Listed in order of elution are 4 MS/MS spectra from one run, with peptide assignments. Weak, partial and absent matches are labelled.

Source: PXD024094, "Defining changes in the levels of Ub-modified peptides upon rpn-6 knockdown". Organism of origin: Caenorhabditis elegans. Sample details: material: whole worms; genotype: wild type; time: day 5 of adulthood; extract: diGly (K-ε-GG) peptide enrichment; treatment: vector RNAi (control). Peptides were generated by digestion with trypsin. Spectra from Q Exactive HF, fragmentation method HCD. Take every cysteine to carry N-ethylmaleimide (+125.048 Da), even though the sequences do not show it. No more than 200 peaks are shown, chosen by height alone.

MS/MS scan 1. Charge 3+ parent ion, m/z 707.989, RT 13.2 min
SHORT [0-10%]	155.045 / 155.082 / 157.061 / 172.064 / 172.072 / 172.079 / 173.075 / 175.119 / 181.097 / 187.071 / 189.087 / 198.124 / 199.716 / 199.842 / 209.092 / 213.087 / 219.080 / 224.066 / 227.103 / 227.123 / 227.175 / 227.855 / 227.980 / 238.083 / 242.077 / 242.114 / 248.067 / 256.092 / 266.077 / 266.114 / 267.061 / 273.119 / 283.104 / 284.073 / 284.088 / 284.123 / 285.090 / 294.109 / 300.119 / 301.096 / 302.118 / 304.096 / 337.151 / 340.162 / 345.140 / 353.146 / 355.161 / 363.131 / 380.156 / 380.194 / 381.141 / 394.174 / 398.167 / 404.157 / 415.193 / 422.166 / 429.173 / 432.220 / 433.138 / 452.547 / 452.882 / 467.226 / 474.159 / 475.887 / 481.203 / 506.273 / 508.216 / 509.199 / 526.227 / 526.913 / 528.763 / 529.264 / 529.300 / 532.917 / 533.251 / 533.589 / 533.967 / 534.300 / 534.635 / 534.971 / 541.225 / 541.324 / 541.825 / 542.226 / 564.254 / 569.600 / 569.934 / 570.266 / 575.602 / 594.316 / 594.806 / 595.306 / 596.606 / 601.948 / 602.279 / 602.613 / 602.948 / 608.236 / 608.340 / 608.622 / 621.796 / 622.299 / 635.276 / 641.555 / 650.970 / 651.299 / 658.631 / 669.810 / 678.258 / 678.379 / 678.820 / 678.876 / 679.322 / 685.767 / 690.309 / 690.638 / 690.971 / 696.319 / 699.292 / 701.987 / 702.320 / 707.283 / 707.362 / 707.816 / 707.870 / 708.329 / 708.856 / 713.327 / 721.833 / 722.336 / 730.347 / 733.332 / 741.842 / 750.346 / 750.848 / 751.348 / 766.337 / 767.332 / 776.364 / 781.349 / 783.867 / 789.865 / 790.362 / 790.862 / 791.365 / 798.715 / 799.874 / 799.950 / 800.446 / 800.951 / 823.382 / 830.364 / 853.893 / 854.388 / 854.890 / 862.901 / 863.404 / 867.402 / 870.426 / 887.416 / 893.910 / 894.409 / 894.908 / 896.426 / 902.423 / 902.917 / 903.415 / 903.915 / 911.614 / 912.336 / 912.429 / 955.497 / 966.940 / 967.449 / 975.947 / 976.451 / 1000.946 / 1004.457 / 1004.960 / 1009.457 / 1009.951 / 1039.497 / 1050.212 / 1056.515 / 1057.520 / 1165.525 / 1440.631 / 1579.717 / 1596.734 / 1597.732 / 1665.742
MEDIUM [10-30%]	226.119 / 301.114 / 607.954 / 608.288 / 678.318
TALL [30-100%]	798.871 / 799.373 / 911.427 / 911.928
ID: NGEPQPGSP(ox)GEP(ox)GRP(ox)GQP(ox)GSR
Estimated probability: 40%
Close rivals: something else - 60%
Precursor neutral mass: 2120.945 Da
Peaks accounted for: b2-NH3 = 155.05, int PG = 155.08, b2 = 172.07, b2 iso1 = 173.08, y1 = 175.12, int GE = 187.07, int PQ-CO = 198.12, int EP-H2O = 209.09, int PQ = 226.12, int EP = 227.10, int PQ iso1 = 227.12, int QP(ox) = 242.11, int GEP-H2O = 266.11, a3 = 273.12, b3-H2O = 283.10, b3-NH3 = 284.09, int GEP = 284.12, b3-NH3 iso1 = 285.09, int P(ox)GE = 300.12, b3 = 301.11, b3 iso1 = 302.12, int EPQ-H2O = 337.15, int EPQ = 355.16, b4-H2O = 380.16, int PQPG = 380.19, b4-NH3 = 381.14, b4 = 398.17, y4-NH3 = 415.19, y4 = 432.22, int PQPGS = 467.23, b5-H2O = 508.22, b5-NH3 = 509.20, b5 = 526.23, y10++ = 528.76, y10++ iso1 = 529.26, int PGSP(ox)GE = 541.23, int PGSP(ox)GE iso1 = 542.23, y18+++ = 607.95, y18+++ iso1 = 608.29, y18+++ iso2 = 608.62, y12++ = 621.80, y12++ iso1 = 622.30, y19+++ = 650.97, y19+++ iso1 = 651.30, y13-NH3++ = 669.81, y13++ = 678.32, y13++ iso1 = 678.82, y13++ iso2 = 679.32, precursor-H2O+++ = 701.99, precursor-H2O+++ iso1 = 702.32, y7-NH3 = 713.33, y14++ = 721.83, y14++ iso1 = 722.34, y7 = 730.35, y15++ = 750.35, y15++ iso1 = 750.85, y15++ iso2 = 751.35, y16-H2O++ = 789.87, y16-NH3++ = 790.36, y16-NH3++ iso1 = 790.86, y16-NH3++ iso2 = 791.37, y16++ = 798.87, y16++ iso1 = 799.37, y16++ iso2 = 799.87, y17-H2O++ = 853.89, y17-NH3++ = 854.39, y17-NH3++ iso1 = 854.89, y17++ = 862.90, y17++ iso1 = 863.40, y18-H2O++ = 902.42, y18-NH3++ = 902.92, y18-NH3++ iso1 = 903.42, y18-NH3++ iso2 = 903.92, y18++ = 911.43, y18++ iso1 = 911.93, y18++ iso2 = 912.43, y19-H2O++ = 966.94, y19-H2O++ iso1 = 967.45, y19++ = 975.95, y19++ iso1 = 976.45, y20++ = 1004.46, y20++ iso1 = 1004.96, y10-NH3 = 1039.50, y10 = 1056.52, y10 iso1 = 1057.52, y16-NH3 = 1579.72, y16 = 1596.73, y16 iso1 = 1597.73

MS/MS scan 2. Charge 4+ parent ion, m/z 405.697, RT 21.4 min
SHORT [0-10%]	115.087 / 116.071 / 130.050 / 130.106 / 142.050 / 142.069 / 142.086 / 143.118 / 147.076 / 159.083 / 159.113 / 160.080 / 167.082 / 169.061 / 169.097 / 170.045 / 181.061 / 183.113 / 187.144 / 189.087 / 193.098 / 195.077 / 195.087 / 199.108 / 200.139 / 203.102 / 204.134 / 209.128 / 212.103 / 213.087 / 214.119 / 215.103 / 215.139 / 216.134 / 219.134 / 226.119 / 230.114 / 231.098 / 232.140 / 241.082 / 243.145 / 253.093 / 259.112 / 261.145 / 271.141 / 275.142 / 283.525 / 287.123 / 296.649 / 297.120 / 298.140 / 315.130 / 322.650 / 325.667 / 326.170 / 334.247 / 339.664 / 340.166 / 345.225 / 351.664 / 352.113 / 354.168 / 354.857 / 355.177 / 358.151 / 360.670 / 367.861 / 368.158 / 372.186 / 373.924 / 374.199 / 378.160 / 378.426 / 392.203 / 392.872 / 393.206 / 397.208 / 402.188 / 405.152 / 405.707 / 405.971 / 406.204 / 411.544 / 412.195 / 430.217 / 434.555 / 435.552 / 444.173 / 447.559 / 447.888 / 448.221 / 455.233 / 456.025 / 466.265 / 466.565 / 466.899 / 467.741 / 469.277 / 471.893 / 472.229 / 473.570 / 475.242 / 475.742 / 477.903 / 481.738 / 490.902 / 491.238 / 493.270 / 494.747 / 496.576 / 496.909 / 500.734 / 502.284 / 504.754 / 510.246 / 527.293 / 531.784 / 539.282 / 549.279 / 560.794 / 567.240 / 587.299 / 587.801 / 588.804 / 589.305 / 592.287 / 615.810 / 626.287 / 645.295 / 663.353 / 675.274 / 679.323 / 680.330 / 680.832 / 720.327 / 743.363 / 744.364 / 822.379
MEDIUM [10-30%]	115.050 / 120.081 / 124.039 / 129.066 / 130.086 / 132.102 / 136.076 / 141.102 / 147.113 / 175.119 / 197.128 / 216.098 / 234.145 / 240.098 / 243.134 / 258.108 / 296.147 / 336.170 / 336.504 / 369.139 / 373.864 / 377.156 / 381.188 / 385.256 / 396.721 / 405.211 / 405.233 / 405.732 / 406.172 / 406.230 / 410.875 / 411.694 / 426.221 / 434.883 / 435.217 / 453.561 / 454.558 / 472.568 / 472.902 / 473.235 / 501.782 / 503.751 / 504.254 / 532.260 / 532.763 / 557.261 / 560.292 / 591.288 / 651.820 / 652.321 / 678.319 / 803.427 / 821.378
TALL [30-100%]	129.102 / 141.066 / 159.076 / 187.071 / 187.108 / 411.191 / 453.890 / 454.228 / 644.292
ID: GEQELK(gg)TEHGYSK
Estimated probability: 99%
Close rivals: -
Mods: a diglycine remnant of ubiquitin on K6 | Monoisotopic mass: 1618.7587 Da | Precursor neutral mass: 1618.759 Da
Peaks accounted for: y1-H2O = 129.10, y1-NH3 = 130.09, y1-H2O iso1 = 130.11, Y immonium = 136.08, y1 = 147.11, a2 = 159.08, a2 iso1 = 160.08, b2-H2O = 169.06, b2 = 187.07, y3++ = 199.11, y2-H2O = 216.13, y2 = 234.15, y5++ = 296.15, y5++ iso1 = 296.65, b3-H2O = 297.12, b3 = 315.13, y6-H2O++ = 351.66, y8+++ = 355.18, int HGY = 358.15, y6++ = 360.67, int TEH = 368.16, y9+++ = 392.87, y9+++ iso1 = 393.21, y3 = 397.21, y7-H2O++ = 402.19, y7++ = 411.19, y7++ iso1 = 411.69, y7++ iso2 = 412.20, b4 = 444.17, y4 = 454.23, y4 iso1 = 455.23, int K(gg)TE = 473.24, y8++ = 532.26, y8++ iso1 = 532.76, b5 = 557.26, y9++ = 588.80, y9++ iso1 = 589.31, y5 = 591.29, y5 iso1 = 592.29, y6 = 720.33, y7 = 821.38, y7 iso1 = 822.38

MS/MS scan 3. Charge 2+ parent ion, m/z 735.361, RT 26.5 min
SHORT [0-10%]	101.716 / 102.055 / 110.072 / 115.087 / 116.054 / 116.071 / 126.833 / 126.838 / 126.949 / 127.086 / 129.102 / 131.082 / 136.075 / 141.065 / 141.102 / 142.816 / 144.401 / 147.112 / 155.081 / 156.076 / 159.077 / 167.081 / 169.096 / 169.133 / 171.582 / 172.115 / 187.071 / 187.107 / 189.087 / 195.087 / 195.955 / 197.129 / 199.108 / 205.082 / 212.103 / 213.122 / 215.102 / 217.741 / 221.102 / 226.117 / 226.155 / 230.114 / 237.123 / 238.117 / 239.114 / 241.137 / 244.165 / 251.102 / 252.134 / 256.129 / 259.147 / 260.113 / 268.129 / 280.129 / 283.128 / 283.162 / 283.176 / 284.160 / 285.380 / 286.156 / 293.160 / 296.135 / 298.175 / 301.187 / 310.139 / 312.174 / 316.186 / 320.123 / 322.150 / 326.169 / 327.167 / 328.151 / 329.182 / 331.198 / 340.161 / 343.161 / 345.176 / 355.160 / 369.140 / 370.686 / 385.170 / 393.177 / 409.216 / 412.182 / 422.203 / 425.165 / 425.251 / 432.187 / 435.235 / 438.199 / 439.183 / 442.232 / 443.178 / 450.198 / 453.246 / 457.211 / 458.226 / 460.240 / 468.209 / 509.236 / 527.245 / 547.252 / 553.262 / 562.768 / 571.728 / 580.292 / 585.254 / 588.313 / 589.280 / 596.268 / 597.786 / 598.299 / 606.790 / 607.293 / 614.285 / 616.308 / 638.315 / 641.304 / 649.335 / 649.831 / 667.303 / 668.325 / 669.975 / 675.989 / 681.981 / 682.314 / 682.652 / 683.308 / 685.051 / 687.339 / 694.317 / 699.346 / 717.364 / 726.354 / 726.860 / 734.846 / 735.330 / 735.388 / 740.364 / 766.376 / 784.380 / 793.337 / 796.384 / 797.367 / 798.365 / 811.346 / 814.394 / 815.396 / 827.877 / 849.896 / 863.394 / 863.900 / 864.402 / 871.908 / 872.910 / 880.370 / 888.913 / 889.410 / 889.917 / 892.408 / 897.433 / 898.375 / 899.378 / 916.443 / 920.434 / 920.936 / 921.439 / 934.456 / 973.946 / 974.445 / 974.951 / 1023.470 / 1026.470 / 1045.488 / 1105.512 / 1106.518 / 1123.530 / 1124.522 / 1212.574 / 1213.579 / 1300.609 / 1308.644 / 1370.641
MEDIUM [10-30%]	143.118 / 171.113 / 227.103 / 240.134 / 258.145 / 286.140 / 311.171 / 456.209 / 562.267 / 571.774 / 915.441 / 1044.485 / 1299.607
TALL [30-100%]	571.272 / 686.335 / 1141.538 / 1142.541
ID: VASAPETQPEESPK
Estimated probability: 99%
Close rivals: -
Mods: none | Monoisotopic mass: 1468.7046 Da | Taxon: Caenorhabditis elegans | Precursor neutral mass: 1468.707 Da
Peaks accounted for: E immonium = 102.06, y1-H2O = 129.10, int AS-CO = 131.08, int AS-H2O = 141.07, int AP-CO = 141.10, a2 = 143.12, y1 = 147.11, int AS = 159.08, int AP = 169.10, b2 = 171.11, b2 iso1 = 172.12, int PE-CO = 199.11, int TQ-H2O = 212.10, int QP = 226.12, y2-H2O = 226.16, int PE = 227.10, int TQ = 230.11, int SAP-H2O = 238.12, b3-H2O = 240.13, b3-H2O iso1 = 241.14, y2 = 244.17, int SAP = 256.13, b3 = 258.15, b3 iso1 = 259.15, a4 = 301.19, int PET-H2O = 310.14, b4-H2O = 311.17, b4-H2O iso1 = 312.17, int TQP = 327.17, int PET = 328.15, b4 = 329.18, y3 = 331.20, int QPE = 355.16, int SAPE = 385.17, y4-H2O = 442.23, int PEES = 443.18, int PETQ = 456.21, int PETQ iso1 = 457.21, y8++ = 458.23, y4 = 460.24, int PETQP = 553.26, y10-H2O++ = 562.27, y10-H2O++ iso1 = 562.77, y10++ = 571.27, y10++ iso1 = 571.77, y5 = 589.28, y11-H2O++ = 597.79, y11++ = 606.79, y11++ iso1 = 607.29, b7-H2O = 638.32, y12-H2O++ = 641.30, y6-H2O = 668.33, y6 = 686.34, y6 iso1 = 687.34, precursor-H2O++ = 726.35, precursor-H2O++ iso1 = 726.86, b8-H2O = 766.38, b8 = 784.38, y7-H2O = 796.38, y7-NH3 = 797.37, y7-NH3 iso1 = 798.37, y7 = 814.39, y7 iso1 = 815.40, y8-H2O = 897.43, y8 = 915.44, y8 iso1 = 916.44, y9-H2O = 1026.47, y9 = 1044.49, y9 iso1 = 1045.49, y10-H2O = 1123.53, y10 = 1141.54, y10 iso1 = 1142.54, y11 = 1212.57, y11 iso1 = 1213.58, y12 = 1299.61, y12 iso1 = 1300.61, y13 = 1370.64

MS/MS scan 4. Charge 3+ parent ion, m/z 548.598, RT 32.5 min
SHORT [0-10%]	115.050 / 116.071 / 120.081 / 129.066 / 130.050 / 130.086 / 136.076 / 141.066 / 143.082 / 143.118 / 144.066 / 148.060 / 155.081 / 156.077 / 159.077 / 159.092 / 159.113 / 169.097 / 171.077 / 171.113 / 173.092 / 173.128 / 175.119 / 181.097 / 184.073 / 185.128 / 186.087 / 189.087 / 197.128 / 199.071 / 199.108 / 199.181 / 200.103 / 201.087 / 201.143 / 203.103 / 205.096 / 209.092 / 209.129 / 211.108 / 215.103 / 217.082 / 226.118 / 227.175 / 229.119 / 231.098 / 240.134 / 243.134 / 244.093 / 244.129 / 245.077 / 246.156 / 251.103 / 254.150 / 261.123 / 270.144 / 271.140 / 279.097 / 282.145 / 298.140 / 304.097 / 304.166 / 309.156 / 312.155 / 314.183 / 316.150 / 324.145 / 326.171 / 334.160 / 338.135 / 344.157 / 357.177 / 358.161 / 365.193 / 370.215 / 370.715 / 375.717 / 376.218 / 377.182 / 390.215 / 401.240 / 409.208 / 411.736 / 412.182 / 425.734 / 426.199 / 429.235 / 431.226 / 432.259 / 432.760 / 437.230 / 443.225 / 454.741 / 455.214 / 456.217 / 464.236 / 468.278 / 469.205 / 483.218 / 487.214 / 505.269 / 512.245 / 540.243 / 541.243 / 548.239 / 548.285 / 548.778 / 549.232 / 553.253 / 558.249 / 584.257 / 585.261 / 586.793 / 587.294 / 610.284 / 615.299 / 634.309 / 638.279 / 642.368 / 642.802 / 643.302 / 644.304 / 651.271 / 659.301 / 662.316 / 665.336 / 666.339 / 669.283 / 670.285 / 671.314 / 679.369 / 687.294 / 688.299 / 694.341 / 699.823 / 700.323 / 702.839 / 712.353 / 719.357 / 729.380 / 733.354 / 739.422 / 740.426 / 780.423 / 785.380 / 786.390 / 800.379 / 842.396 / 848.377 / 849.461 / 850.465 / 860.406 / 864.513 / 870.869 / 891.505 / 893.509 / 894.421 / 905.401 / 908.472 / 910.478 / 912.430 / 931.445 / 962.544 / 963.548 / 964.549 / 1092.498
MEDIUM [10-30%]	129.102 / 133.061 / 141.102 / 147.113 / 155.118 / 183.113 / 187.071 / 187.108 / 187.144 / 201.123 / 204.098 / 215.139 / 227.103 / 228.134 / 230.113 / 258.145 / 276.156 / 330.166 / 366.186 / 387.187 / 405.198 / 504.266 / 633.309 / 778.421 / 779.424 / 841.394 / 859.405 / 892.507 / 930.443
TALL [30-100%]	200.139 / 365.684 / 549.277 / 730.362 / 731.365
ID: NIEDK(gg)AEPEVEEK
Estimated probability: 99%
Close rivals: -
Mods: a diglycine remnant of ubiquitin on K5 | Monoisotopic mass: 1642.7686 Da | Taxon: Caenorhabditis elegans | Precursor neutral mass: 1642.772 Da
Peaks accounted for: y1-H2O = 129.10, y1-NH3 = 130.09, y1 = 147.11, int AE-CO = 173.09, int EP-CO = 199.11, a2 = 200.14, int AE = 201.09, int EV-CO = 201.12, a2 iso1 = 201.14, y3++ = 203.10, int EP-H2O = 209.09, b2-NH3 = 211.11, int IE-CO = 215.14, int ED-CO = 217.08, int EP = 227.10, b2 = 228.13, int EV = 229.12, int IE = 243.13, int ED = 245.08, y2-H2O = 258.15, y2 = 276.16, int AEP = 298.14, int K(gg)A = 314.18, int PEV = 326.17, b3 = 357.18, int IED = 358.16, y6++ = 365.68, y6++ iso1 = 366.19, y3-H2O = 387.19, y3 = 405.20, int K(gg)AE = 443.23, int EPEV = 455.21, int EPEV iso1 = 456.22, int EDK(gg)-H2O = 469.21, int EDK(gg) = 487.21, y4 = 504.27, y4 iso1 = 505.27, int EDK(gg)A = 558.25, int PEVEE = 584.26, int PEVEE iso1 = 585.26, y9++ = 586.79, y9++ iso1 = 587.29, y5-H2O = 615.30, y5 = 633.31, y5 iso1 = 634.31, y11-H2O++ = 699.82, y11-H2O++ iso1 = 700.32, y6-H2O = 712.35, y6 = 730.36, y6 iso1 = 731.37, b6 = 785.38, y7-H2O = 841.39, y7-H2O iso1 = 842.40, y7 = 859.41, y7 iso1 = 860.41, y8-H2O = 912.43, y8 = 930.44, y8 iso1 = 931.45